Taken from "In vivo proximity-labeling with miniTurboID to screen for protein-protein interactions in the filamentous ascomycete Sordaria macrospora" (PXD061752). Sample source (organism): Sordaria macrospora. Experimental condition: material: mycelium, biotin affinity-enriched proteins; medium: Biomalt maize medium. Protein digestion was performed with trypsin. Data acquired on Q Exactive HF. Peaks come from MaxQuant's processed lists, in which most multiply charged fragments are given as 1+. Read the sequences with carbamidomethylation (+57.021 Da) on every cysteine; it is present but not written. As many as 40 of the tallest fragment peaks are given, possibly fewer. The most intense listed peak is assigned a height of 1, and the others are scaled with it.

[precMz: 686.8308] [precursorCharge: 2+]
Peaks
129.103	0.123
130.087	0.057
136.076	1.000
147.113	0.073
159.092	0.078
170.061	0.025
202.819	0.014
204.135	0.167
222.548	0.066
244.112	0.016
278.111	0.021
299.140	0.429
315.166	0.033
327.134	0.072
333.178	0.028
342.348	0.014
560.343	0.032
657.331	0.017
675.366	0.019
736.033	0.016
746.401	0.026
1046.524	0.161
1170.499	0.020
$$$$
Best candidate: YYGGWADKVEGK [firm, 99%]
Modified residues: none
Elemental formula: C64H89N15O19
Monoisotopic mass: 1371.6459 Da
Error: +0.8 ppm
Cleavages seen: 7 of 11
From protein: Aldehyde dehydrogenase (SMACR_08869, A0A8S8ZEQ2)
Position in protein: 129-140
Neutral mass: 1371.647 Da
Fragment matches:
* 129.103 = y1-H2O
* 130.087 = y1-NH3
* 136.076 = immonium Y
* 147.113 = y1
* 159.092 = immonium W
* 204.135 = y2
* 299.140 = a2
* 315.166 = y3-H2O
* 327.134 = b2
* 333.178 = y3
* 560.343 = y5
* 675.366 = y6
* 746.401 = y7
* 1046.524 = y10